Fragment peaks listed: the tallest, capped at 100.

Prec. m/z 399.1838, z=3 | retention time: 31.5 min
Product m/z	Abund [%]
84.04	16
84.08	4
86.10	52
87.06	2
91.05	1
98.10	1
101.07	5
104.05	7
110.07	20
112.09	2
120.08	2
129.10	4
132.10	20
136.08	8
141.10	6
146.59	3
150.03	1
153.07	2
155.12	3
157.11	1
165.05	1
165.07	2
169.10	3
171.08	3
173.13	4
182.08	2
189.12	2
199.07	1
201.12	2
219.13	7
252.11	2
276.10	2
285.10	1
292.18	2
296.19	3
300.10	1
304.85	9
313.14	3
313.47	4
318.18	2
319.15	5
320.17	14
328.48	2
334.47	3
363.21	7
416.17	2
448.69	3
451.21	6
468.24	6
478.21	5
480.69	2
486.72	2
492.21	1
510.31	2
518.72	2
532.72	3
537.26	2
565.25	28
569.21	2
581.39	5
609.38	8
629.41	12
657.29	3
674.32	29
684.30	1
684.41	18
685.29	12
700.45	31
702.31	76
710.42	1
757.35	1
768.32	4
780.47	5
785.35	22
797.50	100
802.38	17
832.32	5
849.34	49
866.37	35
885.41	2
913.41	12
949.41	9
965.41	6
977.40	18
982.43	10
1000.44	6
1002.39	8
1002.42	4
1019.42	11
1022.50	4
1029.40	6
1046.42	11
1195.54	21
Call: RYMNHM[+15.9949]QSL (secure, 99%)
Molecular formula: C49H78N16O15S2; Calculated mass: 1194.5274 Da; Share of listed intensity explained: 54%; Backbone bonds with an ion: 7 of 8; Protein: E3 ubiquitin-protein ligase ARIH1 (ARIH1, Q9Y4X5); Organism: Homo sapiens; Observed mass: 1194.530 Da; Stretches of unproven order: R1-Y2
Fragment matches: 702.31 [b5] | 86.10 [imm. L/I] | 849.34 [b6] | 674.32 [a5] | 565.25 [b4] | 785.35 [b6-CH4SO] | 1195.54 [parent] | 132.10 [y1] | 110.07 [imm. H] | 977.40 [b7] | 84.04 [imm. Q-NH3] | 320.17 [b2] | 685.29 [b5-NH3] | 913.41 [b7-CH4SO] | 1046.42 [b8-H2O] | 949.41 [a7] | 136.08 [imm. Y] | 104.05 [imm. M] | 219.13 [y2] | 1000.44 [b8-CH4SO] | 451.21 [b3] | 832.32 [b6-NH3] | 101.07 [imm. Q] | 532.72 [b8++] | 87.06 [imm. N] | 292.18 [a2] | 480.69 [b7-NH3++] | 537.26 [a4] | 416.17 [b6-H2O++] | 201.12 [y2-H2O] | 112.09 [imm. R-NH3] | 684.30 [b5-H2O]

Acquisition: The sample originates from Homo sapiens. The sample: extract: MHC class I immunoprecipitated peptides. Protease: none. Run on orbitrap.